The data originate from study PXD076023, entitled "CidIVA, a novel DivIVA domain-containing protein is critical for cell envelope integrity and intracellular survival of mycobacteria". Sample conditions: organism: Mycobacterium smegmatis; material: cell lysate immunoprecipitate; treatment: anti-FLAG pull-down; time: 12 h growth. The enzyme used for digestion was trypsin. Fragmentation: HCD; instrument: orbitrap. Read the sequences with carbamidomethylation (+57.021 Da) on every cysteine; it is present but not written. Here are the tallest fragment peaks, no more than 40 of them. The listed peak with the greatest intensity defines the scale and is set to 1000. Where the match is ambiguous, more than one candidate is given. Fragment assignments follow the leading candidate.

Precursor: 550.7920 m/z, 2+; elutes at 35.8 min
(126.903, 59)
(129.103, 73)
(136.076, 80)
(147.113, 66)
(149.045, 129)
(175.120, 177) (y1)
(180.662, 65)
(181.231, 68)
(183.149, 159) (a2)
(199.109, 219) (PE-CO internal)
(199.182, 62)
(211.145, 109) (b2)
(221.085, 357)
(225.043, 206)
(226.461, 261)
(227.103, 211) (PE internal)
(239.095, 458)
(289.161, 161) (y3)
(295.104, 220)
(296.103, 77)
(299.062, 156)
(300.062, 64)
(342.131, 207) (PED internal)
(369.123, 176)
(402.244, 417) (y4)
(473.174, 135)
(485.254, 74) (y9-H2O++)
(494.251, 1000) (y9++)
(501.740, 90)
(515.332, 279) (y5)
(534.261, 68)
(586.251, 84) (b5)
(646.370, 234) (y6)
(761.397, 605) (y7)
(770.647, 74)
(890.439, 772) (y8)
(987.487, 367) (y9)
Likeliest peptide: LPEDMILGGR
Conf.: 99%
Modified residues: none | Theoretical neutral mass: 1099.5696 Da | Precursor error: -0.1 ppm | Matched intensity: 63% | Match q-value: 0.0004 | Order not shown by the fragments: none